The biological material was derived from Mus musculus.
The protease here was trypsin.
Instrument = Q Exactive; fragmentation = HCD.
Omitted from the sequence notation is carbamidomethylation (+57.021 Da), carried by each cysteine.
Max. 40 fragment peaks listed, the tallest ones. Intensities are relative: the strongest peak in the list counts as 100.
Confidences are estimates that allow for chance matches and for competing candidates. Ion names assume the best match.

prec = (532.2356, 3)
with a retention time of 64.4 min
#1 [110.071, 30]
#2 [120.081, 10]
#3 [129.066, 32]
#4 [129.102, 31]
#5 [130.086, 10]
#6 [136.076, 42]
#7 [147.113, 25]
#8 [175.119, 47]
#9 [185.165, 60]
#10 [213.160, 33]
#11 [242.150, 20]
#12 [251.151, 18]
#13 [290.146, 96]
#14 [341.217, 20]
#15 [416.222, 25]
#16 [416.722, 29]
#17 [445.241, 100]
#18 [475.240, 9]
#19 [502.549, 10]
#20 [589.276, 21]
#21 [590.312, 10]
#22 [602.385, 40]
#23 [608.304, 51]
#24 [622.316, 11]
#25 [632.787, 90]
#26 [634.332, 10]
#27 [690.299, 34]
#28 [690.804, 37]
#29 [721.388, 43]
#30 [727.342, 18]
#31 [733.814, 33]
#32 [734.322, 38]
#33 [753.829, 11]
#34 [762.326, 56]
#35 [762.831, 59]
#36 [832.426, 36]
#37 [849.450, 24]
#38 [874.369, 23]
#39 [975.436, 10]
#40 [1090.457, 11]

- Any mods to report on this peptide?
  No.

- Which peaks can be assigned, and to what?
  175.119 → y1 +R
290.146 → y2 +D
874.369 → y7
589.276 → y9++ +FR
632.787 → y10++ +S
690.299 → y11++ +D
733.814 → y12++ +S
762.326 → y13++ +G
129.066 → b2 +AG
120.081 → imm(F)
690.804 → y11++ isotope
734.322 → y12++ isotope
762.831 → y13++ isotope

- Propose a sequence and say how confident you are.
  AGSDSFRPGEWDDR
Match probability: 0.99
Competing matches: none

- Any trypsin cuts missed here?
  No.

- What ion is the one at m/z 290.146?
  m/z 290.146, ion y2, the last 2 residues (DR), charge 1+.

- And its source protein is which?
  Protein lifeguard 3 (Tmbim1, Q8BJZ3), residues 77 to 90.

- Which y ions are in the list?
  y1, y2, y7, y9, y10, y11, y12 and y13.